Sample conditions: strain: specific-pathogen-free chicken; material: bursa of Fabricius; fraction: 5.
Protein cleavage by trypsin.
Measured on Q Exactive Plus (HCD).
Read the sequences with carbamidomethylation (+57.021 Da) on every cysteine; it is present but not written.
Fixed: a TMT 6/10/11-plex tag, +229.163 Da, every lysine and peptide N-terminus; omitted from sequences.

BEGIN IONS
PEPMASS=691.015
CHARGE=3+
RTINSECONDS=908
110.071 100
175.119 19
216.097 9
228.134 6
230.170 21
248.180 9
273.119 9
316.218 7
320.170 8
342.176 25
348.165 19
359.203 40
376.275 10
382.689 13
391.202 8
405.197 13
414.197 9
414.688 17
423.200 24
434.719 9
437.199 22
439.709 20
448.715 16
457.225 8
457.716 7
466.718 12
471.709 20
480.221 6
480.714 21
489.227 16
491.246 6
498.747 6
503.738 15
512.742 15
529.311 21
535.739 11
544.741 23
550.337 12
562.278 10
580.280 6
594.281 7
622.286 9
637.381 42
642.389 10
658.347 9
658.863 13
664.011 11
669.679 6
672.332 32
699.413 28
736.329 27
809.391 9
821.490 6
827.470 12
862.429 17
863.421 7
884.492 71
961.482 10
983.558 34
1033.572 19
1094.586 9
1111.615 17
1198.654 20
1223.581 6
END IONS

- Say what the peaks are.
  175.119 y1 +R; 359.203 y3 +PS; 529.311 y5 +GI; 642.389 y6 +I; 699.413 y7 +G; 827.470 y8 +Q; 884.492 y9 +G; 983.558 y10 +V; 1111.615 y11 +Q; 1198.654 y12 +S; 491.246 b2 +NM[Oxidation]; 622.286 b3 +M; 736.329 b4 +N; 437.199 b5++ +H; 480.714 b6++ +S; 544.741 b7++ +Q; 594.281 b8++ +V; 342.176 y3-NH3; 228.134 y4-NH3++; 1094.586 y11-NH3; 672.332 b4-CH4SO; 809.391 b5-CH4SO; 471.709 b6-H2O++; 535.739 b7-H2O++; 316.218 a1; 669.679 precursor-CH4SO+++; 216.097 internal SQ; 110.071 imm(H); 230.170 whole tag

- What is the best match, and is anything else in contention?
  NM[Oxidation]MNHSQVGQGIGIPSR
Confidence: fairly confident
Not ruled out: none in contention

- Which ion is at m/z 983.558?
  m/z 983.558 represents y10, namely the last 10 residues (VGQGIGIPSR), charge 1+.

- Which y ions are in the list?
  y1, y3, y5, y6, y7, y8, y9, y10, y11 and y12.

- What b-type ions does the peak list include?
  b2, b3, b4, b5, b6, b7 and b8.

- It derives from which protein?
  CCR4-NOT transcription complex subunit 2 (CNOT2, Q5ZKI3), residues 118 to 134.